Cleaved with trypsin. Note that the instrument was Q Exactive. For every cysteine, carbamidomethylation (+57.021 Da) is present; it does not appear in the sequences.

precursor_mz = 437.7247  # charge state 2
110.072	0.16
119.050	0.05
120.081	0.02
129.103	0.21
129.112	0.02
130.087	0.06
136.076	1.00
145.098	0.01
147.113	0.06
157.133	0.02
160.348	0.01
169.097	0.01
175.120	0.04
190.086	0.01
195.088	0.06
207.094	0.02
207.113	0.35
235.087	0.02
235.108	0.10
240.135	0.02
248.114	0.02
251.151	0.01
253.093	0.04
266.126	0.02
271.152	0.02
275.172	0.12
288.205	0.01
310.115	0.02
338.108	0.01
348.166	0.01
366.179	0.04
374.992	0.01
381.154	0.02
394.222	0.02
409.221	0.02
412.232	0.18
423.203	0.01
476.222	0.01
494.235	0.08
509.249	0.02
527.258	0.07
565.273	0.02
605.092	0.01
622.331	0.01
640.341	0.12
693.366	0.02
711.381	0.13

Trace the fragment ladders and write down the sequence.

The precursor ion at m/z 437.7247 carries charge 2+, so its neutral mass is 873.435 Da.

Beginning at water plus a proton (19.018), read the y ions from the C-terminus:
y1 147.113: +128.095 = K
y(n) 275.172: +128.059 = a gap (could be Q, or A + G, in either order)
y(n) 412.232: +137.060 = H
y(n) 527.258: +115.026 = D
y(n) 640.341: +113.083 = L/I
y(n) 711.381: +71.040 = A
MH+ - last y ion: 163.06 = Y

Result: YALDH[128.059]K, incomplete where a mass is shown. Any L could be I.

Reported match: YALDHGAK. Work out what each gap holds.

GA accounts for the 128.059 gap (calc. 128.059).
Whole peptide: calculated 873.434 Da, measured 873.435.

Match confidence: 0.99
Ions assigned: 136.076 Y immonium | 207.113 a_2+ | 129.103 y_1-H2O+ | 412.232 y_4+ | 110.072 H immonium | 711.381 y_7+ | 640.341 y_6+ | 275.172 y_3+ | 235.108 b_2+ | 527.258 y_5+ | 130.087 y_1-NH3+ | 147.113 y_1+ | 195.088 int HG | 366.179 int LDH | 253.093 int DH | 693.366 y_7-H2O+ | 381.154 int DHGA | 310.115 int DHG | 266.126 int HGA | 394.222 y_4-H2O+ | 509.249 y_5-H2O+ | 622.331 y_6-H2O+